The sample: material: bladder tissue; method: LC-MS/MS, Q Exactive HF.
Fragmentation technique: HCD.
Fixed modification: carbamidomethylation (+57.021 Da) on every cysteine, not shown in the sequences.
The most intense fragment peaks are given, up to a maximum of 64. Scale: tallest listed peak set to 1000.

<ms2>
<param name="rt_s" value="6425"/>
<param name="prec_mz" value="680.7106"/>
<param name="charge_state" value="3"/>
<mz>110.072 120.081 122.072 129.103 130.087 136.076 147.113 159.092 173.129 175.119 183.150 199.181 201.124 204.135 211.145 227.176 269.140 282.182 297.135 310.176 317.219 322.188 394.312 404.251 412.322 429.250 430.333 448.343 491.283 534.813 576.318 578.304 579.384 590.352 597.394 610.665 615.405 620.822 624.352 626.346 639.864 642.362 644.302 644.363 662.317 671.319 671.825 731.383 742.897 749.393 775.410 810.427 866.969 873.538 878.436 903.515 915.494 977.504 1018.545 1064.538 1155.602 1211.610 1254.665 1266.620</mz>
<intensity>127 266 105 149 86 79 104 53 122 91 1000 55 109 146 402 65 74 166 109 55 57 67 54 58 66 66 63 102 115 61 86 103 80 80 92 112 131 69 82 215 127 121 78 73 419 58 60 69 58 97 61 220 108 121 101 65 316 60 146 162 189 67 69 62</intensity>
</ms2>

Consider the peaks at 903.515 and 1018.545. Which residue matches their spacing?
A gap of 115.030 fits aspartate (D), residue mass 115.027.

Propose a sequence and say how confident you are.
1. PLPLAFFVHDAEIVSSLGK (very high)

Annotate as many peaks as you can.
imm H 110.072, imm F 120.081, y1-H2O 129.103, y1-NH3 130.087, y1 147.113, int. SL-CO 173.129, a2 183.150, int. SL 201.124, y2 204.135, b2 211.145, int. PLA 282.182, y3 317.219, y4 404.251, int. PLAF 429.250, y5 491.283, int. PLAFF 576.318, y11^2 578.304, y6 590.352, y17^3 610.665, y15^2 810.427, y16^2 866.969, y9 903.515, y17^2 915.494, y10 1018.545, y11 1155.602, y12 1254.665